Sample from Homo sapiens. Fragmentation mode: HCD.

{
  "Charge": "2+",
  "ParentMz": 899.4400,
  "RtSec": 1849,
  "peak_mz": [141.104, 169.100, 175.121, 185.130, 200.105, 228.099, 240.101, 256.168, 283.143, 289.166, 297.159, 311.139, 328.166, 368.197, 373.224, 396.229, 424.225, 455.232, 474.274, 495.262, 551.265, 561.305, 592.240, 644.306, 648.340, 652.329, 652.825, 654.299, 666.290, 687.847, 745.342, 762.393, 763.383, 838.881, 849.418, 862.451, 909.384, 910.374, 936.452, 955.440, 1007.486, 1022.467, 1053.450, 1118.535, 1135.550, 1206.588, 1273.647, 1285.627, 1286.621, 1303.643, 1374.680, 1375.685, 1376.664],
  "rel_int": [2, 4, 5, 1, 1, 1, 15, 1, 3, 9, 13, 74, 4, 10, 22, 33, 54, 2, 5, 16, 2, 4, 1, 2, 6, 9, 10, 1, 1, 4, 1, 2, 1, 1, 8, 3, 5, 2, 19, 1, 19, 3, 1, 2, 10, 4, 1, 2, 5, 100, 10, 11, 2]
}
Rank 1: [-17.0265]-QQALAPAQASSNSSTPTR [probable]
Mods: cyclisation to pyroglutamate on the N-terminus
Formula: C73H120N24O29
Precursor error: +0.1 ppm
Share of listed intensity explained: 92%
Cleavages seen: 14 of 17
From protein: Golgin subfamily A member 4 (GOLGA4, Q13439)
Location: 17-34
Organism: Homo sapiens
Peak assignments:
mz,ion
175.121,y1
373.224,y3
474.274,y4
561.305,y5
648.340,y6
849.418,y8
936.452,y9
1007.486,y10
1135.550,y11
1206.588,y12
1303.643,y13
652.329,y13²⁺
1374.680,y14
687.847,y14²⁺
240.101,b2
311.139,b3
424.225,b4
495.262,b5
862.451,b9
1285.627,y13-H2O
1286.621,y13-NH3
283.143,a3
396.229,a4
141.104,int(AP-CO)
169.100,int(AP)
185.130,int(AL)
200.105,int(QA)
256.168,int(ALA)
297.159,int(PAQ)
368.197,int(APAQ)
455.232,int(PAQAS)
652.825,y13²⁺ iso1
1375.685,y14 iso1